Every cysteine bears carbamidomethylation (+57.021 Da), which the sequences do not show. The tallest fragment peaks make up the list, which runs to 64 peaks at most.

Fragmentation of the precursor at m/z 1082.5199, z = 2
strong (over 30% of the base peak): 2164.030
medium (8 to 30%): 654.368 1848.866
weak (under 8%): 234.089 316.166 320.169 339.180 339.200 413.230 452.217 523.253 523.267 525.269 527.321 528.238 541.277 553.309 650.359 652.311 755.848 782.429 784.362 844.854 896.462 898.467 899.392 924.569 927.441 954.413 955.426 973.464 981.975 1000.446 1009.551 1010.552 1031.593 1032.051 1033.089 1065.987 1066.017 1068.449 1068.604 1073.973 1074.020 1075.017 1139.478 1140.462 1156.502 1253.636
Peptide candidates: {"AMLPIQQNLSNGNMEANYR": "99%"}
Mods: none
Molecular formula: C90H146N28O30S2
Monoisotopic mass: 2163.0201 Da
Precursor error: +2.4 ppm
Cleavages seen: 11 of 18
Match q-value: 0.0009
From protein: Transporter (SAMN05444388_102590, A0A1M5JLB0)
Fragment matches:
* 452.217 = y3
* 523.267 = y4
* 652.311 = y5
* 954.413 = y8
* 1068.449 = y9
* 755.848 = y13++
* 1848.866 = y16
* 316.166 = b3
* 413.230 = b4
* 654.368 = b6
* 782.429 = b7
* 896.462 = b8
* 1009.551 = b9
* 1074.020 = parent-NH3++
* 2164.030 = parent

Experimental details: The sample material stems from Flavobacterium johnsoniae. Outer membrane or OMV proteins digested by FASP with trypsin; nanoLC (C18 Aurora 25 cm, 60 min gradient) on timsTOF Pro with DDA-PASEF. The sample: medium: CYE medium. The digestion used trypsin. Which instrument? timsTOF Pro.